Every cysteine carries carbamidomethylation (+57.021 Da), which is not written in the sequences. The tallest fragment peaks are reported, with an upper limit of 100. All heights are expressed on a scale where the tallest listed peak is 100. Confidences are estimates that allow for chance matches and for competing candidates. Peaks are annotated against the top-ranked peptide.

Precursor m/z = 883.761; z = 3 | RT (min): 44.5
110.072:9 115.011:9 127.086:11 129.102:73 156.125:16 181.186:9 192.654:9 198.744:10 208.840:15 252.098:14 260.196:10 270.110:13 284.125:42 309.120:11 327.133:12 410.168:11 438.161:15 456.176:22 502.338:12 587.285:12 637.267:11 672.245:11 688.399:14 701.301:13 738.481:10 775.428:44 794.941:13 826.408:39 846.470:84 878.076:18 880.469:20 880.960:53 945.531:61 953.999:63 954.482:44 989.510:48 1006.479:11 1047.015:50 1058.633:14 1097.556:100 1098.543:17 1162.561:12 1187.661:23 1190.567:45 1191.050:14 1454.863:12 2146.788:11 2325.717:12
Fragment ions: 129.10 -> y1-H2O, 252.10 -> b3-H2O, 260.20 -> y2, 270.11 -> b3, 284.13 -> int. PGE, 309.12 -> b4-H2O, 327.13 -> b4, 438.16 -> b5-H2O, 456.18 -> b5, 502.34 -> y4, 672.25 -> b7, 688.40 -> y6, 775.43 -> y7, 794.94 -> y15++, 826.41 -> y24+++, 846.47 -> y8, 878.08 -> prec-NH3+++, 880.47 -> y17++, 945.53 -> y9, 954.00 -> y18++, 989.51 -> y19++, 1047.02 -> y20++, 1058.63 -> y10, 1097.56 -> y21++, 1187.66 -> y11, 1190.57 -> y23++
Rank 1: DGPGETDAFGNSEGKELVASGENKIK
Est. probability: 99%
Runners-up: nothing close
Mods: none | Chemical formula: C111H177N31O44 | Calculated mass: 2648.2566 Da | Bonds covered: 17 of 25 | Source protein: Glutaminase kidney isoform, mitochondrial (GLS, O94925) | Species: Homo sapiens | Observed mass: 2648.261 Da | Order not shown by the fragments: D1-G2, G10-N11, S12-K15, G21-E22, N23-K24, I25-K26

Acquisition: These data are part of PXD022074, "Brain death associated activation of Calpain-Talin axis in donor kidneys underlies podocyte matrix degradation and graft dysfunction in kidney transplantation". organism=Homo sapiens. Conditions of this sample: run type: fraction series; material: kidney cortex biopsy, pooled; fraction: gel slice 11. The digestion used trypsin. The peptides were measured on Q Exactive HF.